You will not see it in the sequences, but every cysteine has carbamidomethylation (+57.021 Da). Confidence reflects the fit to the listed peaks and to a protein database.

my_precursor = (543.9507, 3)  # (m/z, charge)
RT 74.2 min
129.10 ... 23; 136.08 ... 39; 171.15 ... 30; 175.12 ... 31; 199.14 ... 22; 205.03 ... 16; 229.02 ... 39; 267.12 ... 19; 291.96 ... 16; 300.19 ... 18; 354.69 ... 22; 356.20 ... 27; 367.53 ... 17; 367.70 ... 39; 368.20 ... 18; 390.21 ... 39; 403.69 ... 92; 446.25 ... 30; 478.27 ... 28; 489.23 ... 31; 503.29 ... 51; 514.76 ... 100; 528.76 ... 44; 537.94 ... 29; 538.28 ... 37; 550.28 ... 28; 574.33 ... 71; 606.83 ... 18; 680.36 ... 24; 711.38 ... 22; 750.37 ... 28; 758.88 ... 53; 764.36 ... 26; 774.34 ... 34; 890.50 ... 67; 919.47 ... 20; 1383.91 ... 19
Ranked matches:
#1 LNQALLDLHALGSAR and a calcium ion in place of two protons (+37.947 Da), position not fixed by the fragments 90%
From protein: Ferritin light chain (FTL, P02792); Position in protein: 107-121; Observed mass: 1628.830 Da
Annotated peaks: 175.12 = y1 | 356.20 = b3 | 390.21 = y4 | 489.23 = y9^2 | 503.29 = y5 | 528.76 = b9^2 | 537.94 = precursor-18^3 | 538.28 = precursor-17^3 | 574.33 = y6 | 711.38 = y7 | 750.37 = y14-17^2 | 758.88 = y14^2 | 919.47 = b8

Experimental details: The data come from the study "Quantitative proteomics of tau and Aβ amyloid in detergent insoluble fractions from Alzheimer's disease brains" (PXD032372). Sampled organism(s): Homo sapiens. Proteolysis was carried out with trypsin. Instrument = Orbitrap Eclipse; fragmentation = HCD.